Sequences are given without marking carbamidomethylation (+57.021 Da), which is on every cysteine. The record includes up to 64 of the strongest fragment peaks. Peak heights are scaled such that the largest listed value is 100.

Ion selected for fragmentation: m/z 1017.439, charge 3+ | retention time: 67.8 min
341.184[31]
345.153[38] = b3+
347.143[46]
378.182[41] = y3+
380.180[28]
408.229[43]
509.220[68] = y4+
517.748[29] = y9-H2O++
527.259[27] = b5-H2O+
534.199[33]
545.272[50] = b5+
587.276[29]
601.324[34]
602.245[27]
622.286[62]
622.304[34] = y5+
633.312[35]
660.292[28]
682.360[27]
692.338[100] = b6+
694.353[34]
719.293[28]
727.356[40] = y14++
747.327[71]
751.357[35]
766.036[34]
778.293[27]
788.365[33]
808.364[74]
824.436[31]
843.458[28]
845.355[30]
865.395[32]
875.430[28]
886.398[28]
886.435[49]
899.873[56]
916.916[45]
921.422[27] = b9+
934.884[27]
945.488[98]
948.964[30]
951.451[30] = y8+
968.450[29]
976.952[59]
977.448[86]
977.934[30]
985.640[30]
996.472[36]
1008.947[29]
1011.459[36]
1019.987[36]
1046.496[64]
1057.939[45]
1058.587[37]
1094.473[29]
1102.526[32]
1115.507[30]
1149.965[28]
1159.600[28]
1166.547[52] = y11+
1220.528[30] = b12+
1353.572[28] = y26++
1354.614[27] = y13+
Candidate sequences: {"IACSLFN[Deamidated]GGPDSCGCVTSGGTESILMACK": "medium"}

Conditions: This sample is of Homo sapiens origin. Experimental condition: material: esophagogastric junction tissue. Proteolysis was carried out with trypsin. Acquired on autoflex.